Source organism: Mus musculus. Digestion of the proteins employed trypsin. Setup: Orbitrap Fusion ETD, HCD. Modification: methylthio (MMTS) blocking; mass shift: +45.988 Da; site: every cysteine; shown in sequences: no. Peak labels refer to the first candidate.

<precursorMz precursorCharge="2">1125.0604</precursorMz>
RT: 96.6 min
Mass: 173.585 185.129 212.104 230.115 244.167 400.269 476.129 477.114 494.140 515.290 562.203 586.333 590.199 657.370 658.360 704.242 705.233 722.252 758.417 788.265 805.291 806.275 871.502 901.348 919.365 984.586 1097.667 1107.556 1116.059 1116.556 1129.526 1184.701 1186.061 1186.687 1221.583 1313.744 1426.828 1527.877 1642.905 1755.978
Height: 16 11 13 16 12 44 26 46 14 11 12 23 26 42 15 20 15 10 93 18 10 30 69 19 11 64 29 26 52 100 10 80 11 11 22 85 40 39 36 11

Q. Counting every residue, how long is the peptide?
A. Residues: 20.

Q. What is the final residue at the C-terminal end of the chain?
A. Lysine (K)

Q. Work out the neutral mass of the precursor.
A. The neutral mass is 2248.106 Da, from (m/z − 1.00728) × 2.

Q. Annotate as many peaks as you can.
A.
b2-H2O 212.104
b2 230.115
y2 244.167
y3 400.269
b4-H2O 476.129
b4-NH3 477.114
b4 494.140
y4 515.290
y5 586.333
b5-NH3 590.199
y6 657.370
b6-H2O 704.242
b6 722.252
y7 758.417
b7-H2O 805.291
b7-NH3 806.275
y8 871.502
b8-NH3 919.365
y9 984.586
y10 1097.667
precursor-H2O++ 1116.059
precursor-NH3++ 1116.556
y11 1184.701
y12 1313.744
y13 1426.828
y14 1527.877
y15 1642.905
y16 1755.978

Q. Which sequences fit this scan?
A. QTCDLDTLESLLLTAADRPK
Certainty: 99%

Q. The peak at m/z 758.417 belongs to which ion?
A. m/z 758.417 = y7; the last 7 residues (TAADRPK), charge 1+.